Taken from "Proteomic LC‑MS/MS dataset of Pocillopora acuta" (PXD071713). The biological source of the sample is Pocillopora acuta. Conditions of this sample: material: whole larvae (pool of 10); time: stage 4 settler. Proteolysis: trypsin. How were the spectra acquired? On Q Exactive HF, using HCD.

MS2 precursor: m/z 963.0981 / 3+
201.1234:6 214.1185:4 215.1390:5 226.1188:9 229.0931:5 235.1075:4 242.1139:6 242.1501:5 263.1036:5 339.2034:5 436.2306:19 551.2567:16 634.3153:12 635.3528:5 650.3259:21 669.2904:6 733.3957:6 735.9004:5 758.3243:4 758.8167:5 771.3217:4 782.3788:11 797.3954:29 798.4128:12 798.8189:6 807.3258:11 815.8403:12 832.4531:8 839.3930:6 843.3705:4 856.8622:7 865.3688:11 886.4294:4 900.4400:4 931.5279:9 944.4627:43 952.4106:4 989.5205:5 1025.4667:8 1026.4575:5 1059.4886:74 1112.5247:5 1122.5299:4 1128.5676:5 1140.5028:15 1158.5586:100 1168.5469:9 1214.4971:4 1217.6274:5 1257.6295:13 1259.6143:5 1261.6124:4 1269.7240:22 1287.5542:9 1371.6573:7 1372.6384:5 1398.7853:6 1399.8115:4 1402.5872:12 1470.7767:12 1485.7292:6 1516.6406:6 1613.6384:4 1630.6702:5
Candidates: {"STAGNTHLGGEDFDNNVVDFFVDNFR": "confident"}
Elemental formula: C126H179N35O44
Precursor error: -4.2 ppm
Bond coverage: 16 of 25
Source protein: SH3 domain-containing protein (PMEA_00015553, A0AAU9X355)
Protein positions: 578-603
Neutral mass: 2886.272 Da
Matched peaks:
* 214.1185 = int. NV
* 229.0931 = int. NN
* 235.1075 = int. DF-CO
* 242.1139 = b3-H2O+
* 263.1036 = int. DF
* 436.2306 = y3+
* 551.2567 = y4+
* 650.3259 = y5+
* 669.2904 = b7+
* 758.8167 = b15++
* 782.3788 = b8+
* 797.3954 = y6+
* 807.3258 = b16-NH3++
* 815.8403 = b16++
* 839.3930 = b9+
* 856.8622 = b17-NH3++
* 865.3688 = b17++
* 944.4627 = y7+
* 1025.4667 = b11+
* 1059.4886 = y8+
* 1140.5028 = b12+
* 1158.5586 = y9+
* 1257.6295 = y10+
* 1287.5542 = b13+
* 1371.6573 = y11+
* 1402.5872 = b14+
* 1485.7292 = y12+
* 1516.6406 = b15+
* 1613.6384 = b16-NH3+
* 1630.6702 = b16+